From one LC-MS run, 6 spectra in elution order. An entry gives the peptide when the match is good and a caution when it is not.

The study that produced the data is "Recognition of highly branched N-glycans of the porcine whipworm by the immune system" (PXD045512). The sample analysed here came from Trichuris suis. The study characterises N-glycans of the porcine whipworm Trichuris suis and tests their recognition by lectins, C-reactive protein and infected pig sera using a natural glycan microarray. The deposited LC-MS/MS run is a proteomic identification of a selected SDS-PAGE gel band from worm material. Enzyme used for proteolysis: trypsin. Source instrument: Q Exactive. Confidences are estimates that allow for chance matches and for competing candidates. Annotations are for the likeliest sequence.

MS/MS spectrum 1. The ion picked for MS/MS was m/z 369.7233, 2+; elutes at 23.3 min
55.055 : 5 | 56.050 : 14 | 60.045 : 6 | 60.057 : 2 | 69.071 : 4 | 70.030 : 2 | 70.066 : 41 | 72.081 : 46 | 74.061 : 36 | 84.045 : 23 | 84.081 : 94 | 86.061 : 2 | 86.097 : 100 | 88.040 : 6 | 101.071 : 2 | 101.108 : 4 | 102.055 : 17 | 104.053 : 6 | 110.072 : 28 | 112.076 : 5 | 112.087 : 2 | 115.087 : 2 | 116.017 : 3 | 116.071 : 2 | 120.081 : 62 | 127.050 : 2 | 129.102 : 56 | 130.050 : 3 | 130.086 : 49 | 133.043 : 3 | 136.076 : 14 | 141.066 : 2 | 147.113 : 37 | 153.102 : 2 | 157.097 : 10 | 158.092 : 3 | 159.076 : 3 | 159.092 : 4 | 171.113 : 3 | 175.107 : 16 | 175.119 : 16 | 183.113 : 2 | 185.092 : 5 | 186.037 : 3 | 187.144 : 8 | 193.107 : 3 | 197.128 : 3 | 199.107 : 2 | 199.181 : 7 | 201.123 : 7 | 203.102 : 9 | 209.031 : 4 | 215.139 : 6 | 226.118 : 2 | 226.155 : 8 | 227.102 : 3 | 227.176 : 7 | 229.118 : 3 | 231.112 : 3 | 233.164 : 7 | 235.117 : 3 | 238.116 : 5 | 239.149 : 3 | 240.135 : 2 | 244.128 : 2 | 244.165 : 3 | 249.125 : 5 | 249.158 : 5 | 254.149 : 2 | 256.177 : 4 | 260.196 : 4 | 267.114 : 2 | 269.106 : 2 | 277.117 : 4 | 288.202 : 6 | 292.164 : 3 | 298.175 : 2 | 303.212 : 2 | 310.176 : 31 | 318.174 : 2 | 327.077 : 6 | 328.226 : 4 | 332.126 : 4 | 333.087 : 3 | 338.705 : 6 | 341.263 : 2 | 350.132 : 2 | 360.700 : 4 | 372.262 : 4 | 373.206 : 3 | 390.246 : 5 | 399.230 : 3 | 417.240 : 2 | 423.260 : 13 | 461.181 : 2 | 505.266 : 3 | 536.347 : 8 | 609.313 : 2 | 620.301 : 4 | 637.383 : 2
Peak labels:
mz,ion
70.066,immonium P
74.061,a1
86.097,immonium L/I
116.071,y1
175.107,a2
185.092,b2-H2O
203.102,b2
292.164,y3-H2O
298.175,b3-H2O
310.176,y3
328.226,TIL internal
423.260,y4
536.347,y5
Candidates, best first:
* TTILPPP 65%

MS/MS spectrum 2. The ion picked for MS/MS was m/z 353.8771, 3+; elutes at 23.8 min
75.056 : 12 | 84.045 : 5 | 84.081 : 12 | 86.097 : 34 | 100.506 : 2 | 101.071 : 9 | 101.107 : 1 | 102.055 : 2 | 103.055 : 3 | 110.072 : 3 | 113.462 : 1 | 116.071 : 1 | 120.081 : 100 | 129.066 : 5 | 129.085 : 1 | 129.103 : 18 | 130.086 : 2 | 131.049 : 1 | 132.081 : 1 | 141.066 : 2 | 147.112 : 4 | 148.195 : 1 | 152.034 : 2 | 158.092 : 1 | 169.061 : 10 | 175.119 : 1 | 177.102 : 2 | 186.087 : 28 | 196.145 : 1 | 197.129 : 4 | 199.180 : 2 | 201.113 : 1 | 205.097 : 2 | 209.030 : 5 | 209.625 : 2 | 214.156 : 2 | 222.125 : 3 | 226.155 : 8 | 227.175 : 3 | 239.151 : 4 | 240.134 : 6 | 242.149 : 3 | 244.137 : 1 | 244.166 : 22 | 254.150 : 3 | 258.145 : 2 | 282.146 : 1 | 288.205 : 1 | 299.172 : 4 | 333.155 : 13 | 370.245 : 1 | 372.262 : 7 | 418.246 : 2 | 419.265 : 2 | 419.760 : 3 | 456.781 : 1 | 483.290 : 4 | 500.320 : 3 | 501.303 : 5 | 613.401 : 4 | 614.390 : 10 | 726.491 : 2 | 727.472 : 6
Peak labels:
mz,ion
84.045,immonium Q-NH3
84.081,immonium K-NH3
86.097,immonium L/I
101.071,immonium Q
101.107,immonium K
120.081,immonium F
129.103,y1-H2O
130.086,y1-NH3
147.112,y1
158.092,GQ-CO internal
177.102,a2
186.087,GQ internal
199.180,IL-CO internal
205.097,b2
214.156,QI-CO internal
226.155,y2-H2O
227.175,IL internal
242.149,QI internal
244.166,y2
258.145,Q(deam)K internal
299.172,GQI internal
333.155,b3
372.262,y3
419.760,y7-NH3 2+
456.781,y8 2+
483.290,y4-H2O
501.303,y4
614.390,y5
727.472,y6
Candidates, best first:
* FGQILQ(deam)KPK 95%
PTMs: deamidation on Q6
Cleavages seen: 8 of 8
Stretches of unproven order: none

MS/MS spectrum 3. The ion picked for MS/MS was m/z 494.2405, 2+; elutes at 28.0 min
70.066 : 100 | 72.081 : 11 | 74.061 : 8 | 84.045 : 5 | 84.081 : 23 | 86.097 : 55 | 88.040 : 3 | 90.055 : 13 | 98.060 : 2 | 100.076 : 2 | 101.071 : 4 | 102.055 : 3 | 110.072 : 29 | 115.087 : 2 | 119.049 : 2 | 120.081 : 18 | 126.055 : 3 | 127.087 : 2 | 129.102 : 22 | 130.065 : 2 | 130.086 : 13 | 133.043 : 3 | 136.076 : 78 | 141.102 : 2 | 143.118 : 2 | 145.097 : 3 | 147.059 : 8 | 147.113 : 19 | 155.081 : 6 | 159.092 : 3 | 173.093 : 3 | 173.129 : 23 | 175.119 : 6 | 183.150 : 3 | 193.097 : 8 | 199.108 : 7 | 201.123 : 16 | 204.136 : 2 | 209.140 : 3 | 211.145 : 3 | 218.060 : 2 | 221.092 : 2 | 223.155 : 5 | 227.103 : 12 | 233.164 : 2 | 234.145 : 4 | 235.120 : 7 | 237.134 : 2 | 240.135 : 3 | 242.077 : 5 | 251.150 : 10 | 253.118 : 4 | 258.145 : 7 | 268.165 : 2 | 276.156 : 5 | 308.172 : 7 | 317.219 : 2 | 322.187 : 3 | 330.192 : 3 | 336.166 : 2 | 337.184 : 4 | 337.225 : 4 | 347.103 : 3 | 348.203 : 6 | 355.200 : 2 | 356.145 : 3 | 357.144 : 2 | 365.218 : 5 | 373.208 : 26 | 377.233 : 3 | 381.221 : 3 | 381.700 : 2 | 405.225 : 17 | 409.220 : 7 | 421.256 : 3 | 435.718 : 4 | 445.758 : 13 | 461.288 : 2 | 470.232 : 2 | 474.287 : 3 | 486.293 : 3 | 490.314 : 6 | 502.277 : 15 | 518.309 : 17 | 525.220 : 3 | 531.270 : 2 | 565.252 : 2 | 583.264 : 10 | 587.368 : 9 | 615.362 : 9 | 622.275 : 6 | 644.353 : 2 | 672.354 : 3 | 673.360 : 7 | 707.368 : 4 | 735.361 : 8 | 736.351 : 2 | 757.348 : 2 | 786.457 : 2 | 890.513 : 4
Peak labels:
mz,ion
70.066,immonium P
86.097,immonium L/I
90.055,y1
110.072,immonium H
133.043,immonium C(cam)
136.076,immonium Y
183.150,a2
211.145,b2
253.118,y2
308.172,HLG internal
330.192,b3-H2O
348.203,b3
405.225,PHLG internal
461.288,b4
490.314,a5
518.309,b5
565.252,PHLGC(cam) internal
622.275,PHLGC(cam)G internal
707.368,a7
735.361,b7
Candidates, best first:
* LPHLGC(cam)GYA 60%

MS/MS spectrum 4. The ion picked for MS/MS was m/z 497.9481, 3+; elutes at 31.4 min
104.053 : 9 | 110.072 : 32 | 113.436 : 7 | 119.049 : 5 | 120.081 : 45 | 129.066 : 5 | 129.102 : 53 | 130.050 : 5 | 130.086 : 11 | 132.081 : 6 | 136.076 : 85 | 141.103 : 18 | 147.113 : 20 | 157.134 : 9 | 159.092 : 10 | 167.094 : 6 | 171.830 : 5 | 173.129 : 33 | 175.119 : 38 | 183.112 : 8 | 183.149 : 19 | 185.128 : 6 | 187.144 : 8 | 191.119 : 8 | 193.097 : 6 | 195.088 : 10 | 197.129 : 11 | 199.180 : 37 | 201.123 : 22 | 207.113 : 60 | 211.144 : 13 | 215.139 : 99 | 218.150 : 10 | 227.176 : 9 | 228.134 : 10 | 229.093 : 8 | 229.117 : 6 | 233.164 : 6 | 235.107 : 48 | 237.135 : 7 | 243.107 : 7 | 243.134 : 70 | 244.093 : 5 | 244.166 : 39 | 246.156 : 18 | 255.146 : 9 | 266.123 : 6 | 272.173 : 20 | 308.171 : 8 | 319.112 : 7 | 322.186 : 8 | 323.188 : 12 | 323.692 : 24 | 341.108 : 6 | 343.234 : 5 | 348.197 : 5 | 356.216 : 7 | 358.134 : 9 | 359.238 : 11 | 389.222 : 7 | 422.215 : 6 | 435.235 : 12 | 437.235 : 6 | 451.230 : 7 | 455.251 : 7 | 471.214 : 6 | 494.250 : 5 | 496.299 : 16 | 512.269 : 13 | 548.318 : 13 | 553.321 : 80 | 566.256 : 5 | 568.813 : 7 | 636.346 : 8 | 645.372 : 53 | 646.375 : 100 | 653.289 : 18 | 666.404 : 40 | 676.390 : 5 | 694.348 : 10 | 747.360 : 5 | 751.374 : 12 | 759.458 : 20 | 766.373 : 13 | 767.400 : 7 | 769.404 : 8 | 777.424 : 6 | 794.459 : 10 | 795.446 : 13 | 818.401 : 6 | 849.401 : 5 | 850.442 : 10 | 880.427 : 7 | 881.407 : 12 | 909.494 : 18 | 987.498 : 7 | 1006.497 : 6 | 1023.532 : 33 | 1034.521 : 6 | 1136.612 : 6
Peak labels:
mz,ion
110.072,immonium H
175.119,y1
215.139,a2
243.134,b2
246.156,y2
308.171,IGH internal
322.186,HIA internal
356.216,b3
358.134,NNQ(deam) internal
359.238,y3
455.251,y8 2+
496.299,y4
512.269,y9 2+
553.321,y5
568.813,y10 2+
666.404,y6
795.446,y7
909.494,y8
1006.497,y9-NH3
1023.532,y9
1136.612,y10
Candidates, best first:
* LELLNNQ(deam)IGHIAR 80%
* LELLNN(deam)QIGHIAR 15%

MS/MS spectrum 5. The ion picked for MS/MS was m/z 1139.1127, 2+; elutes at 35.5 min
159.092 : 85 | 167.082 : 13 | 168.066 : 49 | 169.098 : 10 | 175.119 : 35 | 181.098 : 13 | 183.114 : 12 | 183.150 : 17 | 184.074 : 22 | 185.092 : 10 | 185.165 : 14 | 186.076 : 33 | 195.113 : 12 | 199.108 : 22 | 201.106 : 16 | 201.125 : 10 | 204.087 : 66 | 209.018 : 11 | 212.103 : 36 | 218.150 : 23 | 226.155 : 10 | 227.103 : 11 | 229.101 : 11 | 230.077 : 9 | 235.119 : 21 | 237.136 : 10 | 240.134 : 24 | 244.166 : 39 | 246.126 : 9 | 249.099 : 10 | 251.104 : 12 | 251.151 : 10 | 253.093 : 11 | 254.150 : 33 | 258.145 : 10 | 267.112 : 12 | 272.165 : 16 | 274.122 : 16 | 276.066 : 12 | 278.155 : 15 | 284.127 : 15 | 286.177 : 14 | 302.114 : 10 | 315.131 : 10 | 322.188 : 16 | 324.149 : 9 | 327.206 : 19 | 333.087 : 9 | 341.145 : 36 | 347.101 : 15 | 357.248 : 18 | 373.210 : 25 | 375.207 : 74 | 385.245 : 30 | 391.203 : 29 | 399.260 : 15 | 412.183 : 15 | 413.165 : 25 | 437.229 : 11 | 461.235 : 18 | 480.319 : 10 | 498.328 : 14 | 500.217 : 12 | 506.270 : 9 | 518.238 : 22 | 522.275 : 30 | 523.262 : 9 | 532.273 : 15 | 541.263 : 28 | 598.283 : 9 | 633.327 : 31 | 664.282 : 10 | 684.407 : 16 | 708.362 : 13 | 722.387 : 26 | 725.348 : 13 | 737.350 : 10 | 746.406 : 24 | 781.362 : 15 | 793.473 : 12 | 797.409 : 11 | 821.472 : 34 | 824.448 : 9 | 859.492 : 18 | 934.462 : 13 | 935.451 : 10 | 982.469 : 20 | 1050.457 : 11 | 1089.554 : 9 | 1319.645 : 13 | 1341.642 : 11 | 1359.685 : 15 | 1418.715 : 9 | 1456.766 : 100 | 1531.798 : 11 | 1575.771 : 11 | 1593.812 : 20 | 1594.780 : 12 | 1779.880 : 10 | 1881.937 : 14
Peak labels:
mz,ion
159.092,immonium W
183.114,b2-H2O
201.125,b2
218.150,y2
244.166,a3
254.150,b3-H2O
272.165,b3
286.177,TAI internal
315.131,AGAD internal
357.248,a4
385.245,b4
399.260,TAIL internal
437.229,LWH internal
461.235,y5
480.319,b5-H2O
498.328,b5
532.273,y6
598.283,PTANN(deam)V internal
633.327,y7
684.407,b6
746.406,y8
793.473,a7
797.409,y16 2+
821.472,b7
859.492,y9
1359.685,y14
1418.715,b13
1456.766,y15
1531.798,b14
1593.812,y16
1779.880,y17
Candidates, best first:
* VTAILWHPTANN(deam)VLLTAGADAK 50%
* VTAILWHPTAN(deam)NVLLTAGADAK 45%

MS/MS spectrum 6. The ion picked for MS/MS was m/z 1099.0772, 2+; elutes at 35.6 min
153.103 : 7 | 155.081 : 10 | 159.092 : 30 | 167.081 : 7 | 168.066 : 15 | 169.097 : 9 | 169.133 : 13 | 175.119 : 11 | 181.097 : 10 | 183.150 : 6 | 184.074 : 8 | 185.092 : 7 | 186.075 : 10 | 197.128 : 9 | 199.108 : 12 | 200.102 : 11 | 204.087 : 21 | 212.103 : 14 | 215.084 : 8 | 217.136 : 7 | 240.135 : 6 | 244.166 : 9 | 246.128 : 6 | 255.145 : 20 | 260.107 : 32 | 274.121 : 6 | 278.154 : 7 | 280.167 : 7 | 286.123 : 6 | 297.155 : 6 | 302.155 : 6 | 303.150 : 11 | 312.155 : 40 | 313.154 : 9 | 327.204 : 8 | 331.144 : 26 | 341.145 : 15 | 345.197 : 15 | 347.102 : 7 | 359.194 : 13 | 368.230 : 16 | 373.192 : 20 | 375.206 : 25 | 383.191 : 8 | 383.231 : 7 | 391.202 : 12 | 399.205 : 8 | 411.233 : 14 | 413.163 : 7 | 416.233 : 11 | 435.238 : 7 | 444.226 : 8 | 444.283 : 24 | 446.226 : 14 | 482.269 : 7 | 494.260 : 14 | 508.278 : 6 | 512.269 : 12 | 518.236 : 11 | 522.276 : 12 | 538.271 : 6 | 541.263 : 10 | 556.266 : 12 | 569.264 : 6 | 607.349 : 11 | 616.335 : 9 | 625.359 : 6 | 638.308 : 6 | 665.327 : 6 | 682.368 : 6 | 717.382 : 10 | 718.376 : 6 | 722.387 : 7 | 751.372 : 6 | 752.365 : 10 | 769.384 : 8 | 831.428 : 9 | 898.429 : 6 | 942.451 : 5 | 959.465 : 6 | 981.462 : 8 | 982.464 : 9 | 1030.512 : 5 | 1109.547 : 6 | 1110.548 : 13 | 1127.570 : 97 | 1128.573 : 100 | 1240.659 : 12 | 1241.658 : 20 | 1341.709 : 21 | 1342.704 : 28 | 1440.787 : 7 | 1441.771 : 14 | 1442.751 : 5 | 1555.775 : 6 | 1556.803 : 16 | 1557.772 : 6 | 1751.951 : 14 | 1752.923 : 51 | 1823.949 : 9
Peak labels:
mz,ion
260.107,b3
297.155,PAQ internal
302.155,GMI internal
312.155,PVD internal
345.197,a4
359.194,y3
373.192,b4
383.191,APVD internal
383.231,TLPA internal
416.233,a5
444.226,b5
446.226,y4
616.335,y6
625.359,PVDVTL internal
717.382,y7
769.384,y15-H2O 2+
831.428,y8
942.451,y9-NH3
959.465,y9
1030.512,y10
1109.547,y11-H2O
1110.548,y11-NH3
1127.570,y11
1128.573,y11 iso1
1240.659,y12
1241.658,y12 iso1
1341.709,y13
1342.704,y13 iso1
1440.787,y14
1555.775,y15
1751.951,y17
Candidates, best first:
* AGMIAPVDVTLPAQNTGLSPDK as its M+2 isotope 99%
PTMs: none
Cleavages seen: 15 of 21
Stretches of unproven order: A1-M3, P6-V7, G17-L18, P20-K22